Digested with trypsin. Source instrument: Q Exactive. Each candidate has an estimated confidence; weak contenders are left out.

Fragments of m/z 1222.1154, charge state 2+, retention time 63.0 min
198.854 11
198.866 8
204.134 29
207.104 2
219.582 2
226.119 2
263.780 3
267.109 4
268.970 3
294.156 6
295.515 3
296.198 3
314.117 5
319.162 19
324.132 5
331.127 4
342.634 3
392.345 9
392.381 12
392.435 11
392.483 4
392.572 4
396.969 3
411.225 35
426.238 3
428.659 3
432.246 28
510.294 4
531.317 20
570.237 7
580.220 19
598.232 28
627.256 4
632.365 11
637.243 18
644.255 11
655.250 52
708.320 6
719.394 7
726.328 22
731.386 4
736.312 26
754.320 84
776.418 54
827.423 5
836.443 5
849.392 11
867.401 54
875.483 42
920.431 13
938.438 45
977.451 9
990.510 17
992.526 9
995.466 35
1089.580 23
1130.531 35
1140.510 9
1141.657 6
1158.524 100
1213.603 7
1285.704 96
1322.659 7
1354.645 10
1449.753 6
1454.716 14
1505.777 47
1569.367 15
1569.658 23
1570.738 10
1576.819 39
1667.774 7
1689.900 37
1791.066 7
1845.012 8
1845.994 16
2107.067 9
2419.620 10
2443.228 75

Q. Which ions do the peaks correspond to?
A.
204.134,y2
267.109,int EH
294.156,int HGV
296.198,int PVV
314.117,b3-H2O
319.162,y3
324.132,int EHG
411.225,int PVVD
432.246,y4
510.294,int PVVDV
531.317,y5
570.237,a5
580.220,b5-H2O
598.232,b5
627.256,a6
632.365,y6
637.243,b6-H2O
655.250,b6
719.394,y7
726.328,a7
736.312,b7-H2O
754.320,b7
776.418,y8
836.443,y17-H2O^2
849.392,b8-H2O
867.401,b8
875.483,y9
920.431,b9-H2O
938.438,b9
977.451,b10-H2O
990.510,y10
995.466,b10
1089.580,y11
1130.531,a11
1140.510,b11-H2O
1158.524,b11
1213.603,parent-NH3^2
1285.704,y13
1354.645,b13
1505.777,y15
1576.819,y16
1689.900,y17
1845.994,y19
2107.067,b21-H2O
2443.228,parent

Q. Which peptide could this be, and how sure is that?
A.
- EAMEHGVLAGYPVVDVGSTVLDGK, 99%

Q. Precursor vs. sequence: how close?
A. theoretical_mz=1222.1123; error=+2.5 ppm.

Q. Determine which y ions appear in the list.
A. y2, y3, y4, y5, y6, y7, y8, y9, y10, y11, y13, y15, y16, y17 and y19.

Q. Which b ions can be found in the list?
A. b5, b6, b7, b8, b9, b10, b11 and b13.